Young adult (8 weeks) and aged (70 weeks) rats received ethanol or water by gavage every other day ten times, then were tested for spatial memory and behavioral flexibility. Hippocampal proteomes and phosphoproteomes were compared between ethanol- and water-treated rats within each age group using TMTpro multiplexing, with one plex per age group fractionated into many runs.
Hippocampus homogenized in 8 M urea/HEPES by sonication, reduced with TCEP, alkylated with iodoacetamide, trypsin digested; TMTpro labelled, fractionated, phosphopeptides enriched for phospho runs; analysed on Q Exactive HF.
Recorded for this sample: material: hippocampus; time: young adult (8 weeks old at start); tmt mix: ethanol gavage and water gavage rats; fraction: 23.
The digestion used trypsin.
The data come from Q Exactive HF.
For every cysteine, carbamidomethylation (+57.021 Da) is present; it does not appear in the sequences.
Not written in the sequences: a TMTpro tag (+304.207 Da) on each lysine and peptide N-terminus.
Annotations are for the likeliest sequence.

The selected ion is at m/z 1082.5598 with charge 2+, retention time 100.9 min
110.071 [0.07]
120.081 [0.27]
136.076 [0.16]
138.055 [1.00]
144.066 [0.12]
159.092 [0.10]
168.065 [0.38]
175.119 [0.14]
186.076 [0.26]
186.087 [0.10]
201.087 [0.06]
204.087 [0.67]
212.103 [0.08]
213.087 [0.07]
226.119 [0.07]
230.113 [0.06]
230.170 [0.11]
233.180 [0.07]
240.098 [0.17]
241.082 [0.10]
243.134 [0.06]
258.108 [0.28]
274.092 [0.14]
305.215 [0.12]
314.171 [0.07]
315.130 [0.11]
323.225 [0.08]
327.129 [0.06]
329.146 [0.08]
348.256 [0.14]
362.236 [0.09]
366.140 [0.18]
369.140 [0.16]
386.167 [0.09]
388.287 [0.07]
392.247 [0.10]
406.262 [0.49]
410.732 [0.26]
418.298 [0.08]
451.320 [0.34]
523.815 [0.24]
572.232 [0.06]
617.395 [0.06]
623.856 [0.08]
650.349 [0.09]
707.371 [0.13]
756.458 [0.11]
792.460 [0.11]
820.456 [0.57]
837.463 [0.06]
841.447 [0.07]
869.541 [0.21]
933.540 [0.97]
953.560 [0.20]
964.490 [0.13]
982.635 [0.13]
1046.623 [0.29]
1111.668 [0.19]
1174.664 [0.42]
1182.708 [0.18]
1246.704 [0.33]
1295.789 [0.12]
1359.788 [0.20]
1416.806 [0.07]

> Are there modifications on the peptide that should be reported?
Yes; oxidation on M3.

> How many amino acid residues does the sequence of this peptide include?
Peptide length = 18 residues.

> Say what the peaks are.
406.262 = b1, 650.349 = b3, 707.371 = b4, 820.456 = b5, 933.540 = b6, 1046.623 = b7, 1246.704 = b9, 1359.788 = b10, 1416.806 = b11, 756.458 = b5-CH4SO, 869.541 = b6-CH4SO, 1111.668 = b8-CH4SO, 1182.708 = b9-CH4SO, 1295.789 = b10-CH4SO, 792.460 = a5, 240.098 = int(EAG-H2O), 258.108 = int(EAG), 314.171 = int(LEA), 315.130 = int(GQE), 329.146 = int(QEA), 386.167 = int(QEQ), 305.215 = whole tag

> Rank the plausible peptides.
{"TPM(ox)GLLLEALGQEQEAGS": "high"}